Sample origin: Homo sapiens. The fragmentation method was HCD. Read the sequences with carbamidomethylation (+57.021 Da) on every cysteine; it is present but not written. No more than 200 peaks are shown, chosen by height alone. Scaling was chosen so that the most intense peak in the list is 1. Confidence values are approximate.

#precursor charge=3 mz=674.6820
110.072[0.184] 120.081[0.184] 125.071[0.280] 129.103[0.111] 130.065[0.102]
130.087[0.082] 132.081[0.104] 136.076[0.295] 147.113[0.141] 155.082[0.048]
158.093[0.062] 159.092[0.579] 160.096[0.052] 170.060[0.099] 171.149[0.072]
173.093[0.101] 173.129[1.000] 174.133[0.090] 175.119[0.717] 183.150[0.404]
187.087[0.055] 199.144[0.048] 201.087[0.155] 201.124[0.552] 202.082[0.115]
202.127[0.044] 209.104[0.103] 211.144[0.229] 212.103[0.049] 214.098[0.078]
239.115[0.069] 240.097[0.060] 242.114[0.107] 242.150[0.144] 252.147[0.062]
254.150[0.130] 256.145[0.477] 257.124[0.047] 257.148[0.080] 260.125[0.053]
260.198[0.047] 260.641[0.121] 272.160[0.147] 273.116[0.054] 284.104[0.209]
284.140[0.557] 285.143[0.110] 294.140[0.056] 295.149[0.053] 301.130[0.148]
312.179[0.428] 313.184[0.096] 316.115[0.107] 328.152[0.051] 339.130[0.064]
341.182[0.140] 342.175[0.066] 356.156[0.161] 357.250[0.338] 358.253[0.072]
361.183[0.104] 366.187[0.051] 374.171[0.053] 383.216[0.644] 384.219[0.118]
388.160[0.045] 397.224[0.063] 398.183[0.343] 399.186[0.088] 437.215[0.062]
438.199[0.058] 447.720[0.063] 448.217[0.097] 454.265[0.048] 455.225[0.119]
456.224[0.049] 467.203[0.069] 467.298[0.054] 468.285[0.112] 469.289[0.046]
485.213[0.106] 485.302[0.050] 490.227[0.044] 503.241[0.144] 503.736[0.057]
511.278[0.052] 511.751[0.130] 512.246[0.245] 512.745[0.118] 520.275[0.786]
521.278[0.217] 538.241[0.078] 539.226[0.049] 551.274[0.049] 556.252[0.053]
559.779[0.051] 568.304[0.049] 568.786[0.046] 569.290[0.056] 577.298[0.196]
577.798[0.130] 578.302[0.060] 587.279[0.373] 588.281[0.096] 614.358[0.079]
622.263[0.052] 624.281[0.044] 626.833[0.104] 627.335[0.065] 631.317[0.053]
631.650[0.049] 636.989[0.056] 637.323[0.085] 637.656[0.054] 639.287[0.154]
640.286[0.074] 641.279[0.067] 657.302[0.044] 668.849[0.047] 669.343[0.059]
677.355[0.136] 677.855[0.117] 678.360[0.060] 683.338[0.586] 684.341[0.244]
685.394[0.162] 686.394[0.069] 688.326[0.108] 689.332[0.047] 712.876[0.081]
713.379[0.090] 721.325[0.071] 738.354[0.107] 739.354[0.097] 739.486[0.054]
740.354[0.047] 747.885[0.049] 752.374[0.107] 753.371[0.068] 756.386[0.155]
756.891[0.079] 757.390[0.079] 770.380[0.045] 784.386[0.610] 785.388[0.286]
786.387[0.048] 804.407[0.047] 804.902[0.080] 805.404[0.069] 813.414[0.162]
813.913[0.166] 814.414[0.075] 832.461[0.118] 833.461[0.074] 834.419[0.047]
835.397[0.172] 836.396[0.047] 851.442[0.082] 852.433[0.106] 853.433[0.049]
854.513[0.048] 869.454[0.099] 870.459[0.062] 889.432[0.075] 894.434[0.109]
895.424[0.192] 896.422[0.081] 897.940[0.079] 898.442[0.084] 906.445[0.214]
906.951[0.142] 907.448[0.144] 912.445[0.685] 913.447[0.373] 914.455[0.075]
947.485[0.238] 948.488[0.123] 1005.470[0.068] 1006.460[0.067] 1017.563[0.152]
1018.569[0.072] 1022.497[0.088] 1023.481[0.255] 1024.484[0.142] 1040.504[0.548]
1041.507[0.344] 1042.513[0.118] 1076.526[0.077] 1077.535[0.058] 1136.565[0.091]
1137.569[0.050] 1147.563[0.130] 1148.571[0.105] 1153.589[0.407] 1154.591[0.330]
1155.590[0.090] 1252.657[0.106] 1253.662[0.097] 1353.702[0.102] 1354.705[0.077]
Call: LPWNSATVLQQTYHAHR (99%)
Formula: C91H136N28O25; Calculated monoisotopic mass: 2021.0231 Da; Precursor mass error: +0.5 ppm; Source protein: Urokinase-type plasminogen activator (PLAU, P00749); Observed mass: 2021.024 Da; Residues whose order the peaks leave open: none
Identified fragments: imm H 110.072, imm Y 136.076, int AT-H2O 155.082, y1-NH3 158.093, imm W 159.092, imm W iso1 160.096, int AT 173.093, int TV-CO 173.129, int TV-CO iso1 174.133, y1 175.119, a2 183.150, int TV 201.124, int NS 202.082, int TV iso1 202.127, int HA 209.104, b2 211.144, int SAT-H2O 242.114, int LQ 242.150, int ATV-H2O 254.150, int PW-CO 256.145, int QQ 257.124, int PW-CO iso1 257.148, int SAT 260.125, y4^2 260.641, int ATV 272.160, int PW 284.140, int PW iso1 285.143, y2-NH3 295.149, int WN 301.130, y2 312.179, y2 iso1 313.184, y5^2 342.175, y3-NH3 366.187, y3 383.216, y3 iso1 384.219, int WNS 388.160, b3 397.224, int PWN 398.183, int PWN iso1 399.186, y7-H2O^2 447.720, y7-NH3^2 448.217, int PWNS 485.213, y8-H2O^2 511.751, y8-NH3^2 512.246, y8-NH3^2 iso1 512.745, y4 520.275, y4 iso1 521.278, int PWNSA 556.252, y9-NH3^2 568.786, y9-NH3^2 iso1 569.290, y9^2 577.298, y9^2 iso1 577.798, y9^2 iso2 578.302, y10^2 626.833, y10^2 iso1 627.335, y16^3 636.989, y16^3 iso1 637.323, y16^3 iso2 637.656, int PWNSAT 657.302, y11-NH3^2 668.849, b6 669.343, y11^2 677.355, y11^2 iso1 677.855, y11^2 iso2 678.360, y5 683.338, y5 iso1 684.341, y12^2 712.876, y12^2 iso1 713.379, b7-H2O 752.374, b7-H2O iso1 753.371, y13^2 756.386, y13^2 iso1 756.891, y13^2 iso2 757.390, b7 770.380, y6 784.386, y6 iso1 785.388, y6 iso2 786.387, y14-H2O^2 804.407, y14-NH3^2 804.902, y14-NH3^2 iso1 805.404, y14^2 813.414, y14^2 iso1 813.913, y14^2 iso2 814.414, b8-H2O 851.442, b8-NH3 852.433, b8-NH3 iso1 853.433, b8 869.454, b8 iso1 870.459, y7-H2O 894.434, y7-NH3 895.424, y7-NH3 iso1 896.422, y15-NH3^2 897.940, y15-NH3^2 iso1 898.442, y15^2 906.445, y15^2 iso1 906.951, y15^2 iso2 907.448, y7 912.445, y7 iso1 913.447, y7 iso2 914.455, y8-H2O 1022.497, y8-NH3 1023.481, y8-NH3 iso1 1024.484, y8 1040.504, y8 iso1 1041.507, y8 iso2 1042.513, y9-NH3 1136.565, y9-NH3 iso1 1137.569, y9 1153.589, y9 iso1 1154.591, y9 iso2 1155.590, y10 1252.657, y10 iso1 1253.662, y11 1353.702, y11 iso1 1354.705